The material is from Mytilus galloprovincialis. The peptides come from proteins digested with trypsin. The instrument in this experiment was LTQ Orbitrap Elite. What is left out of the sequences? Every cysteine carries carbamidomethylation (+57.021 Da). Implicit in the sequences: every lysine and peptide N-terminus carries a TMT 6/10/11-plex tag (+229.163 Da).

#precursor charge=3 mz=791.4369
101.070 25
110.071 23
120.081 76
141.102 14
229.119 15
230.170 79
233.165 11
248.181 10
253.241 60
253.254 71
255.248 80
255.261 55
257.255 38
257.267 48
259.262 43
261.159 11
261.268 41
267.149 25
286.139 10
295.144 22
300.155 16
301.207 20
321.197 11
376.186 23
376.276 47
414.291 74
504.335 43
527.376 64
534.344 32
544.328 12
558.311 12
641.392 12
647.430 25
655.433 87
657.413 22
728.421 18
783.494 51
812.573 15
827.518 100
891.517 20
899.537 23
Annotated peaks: y1+ at 376.276, y2+ at 504.335, y3+ at 641.392, y3++ at 321.197, y4+ at 728.421, b1+ at 301.207, b2+ at 414.291, b3+ at 527.376, b4+ at 655.433, b5+ at 783.494, int IDA at 300.155, int FID at 376.186, imm Q at 101.070, imm H at 110.071, imm F at 120.081, tag ion at 230.170
Potential peptides:
1. ALIQQFIDAAQTDSHQK | 99%
Modifications: only the fixed ones; Share of listed intensity explained: 45%; Cleavages seen: 9 of 16; Organism: Mytilus galloprovincialis; Neutral mass: 2371.289 Da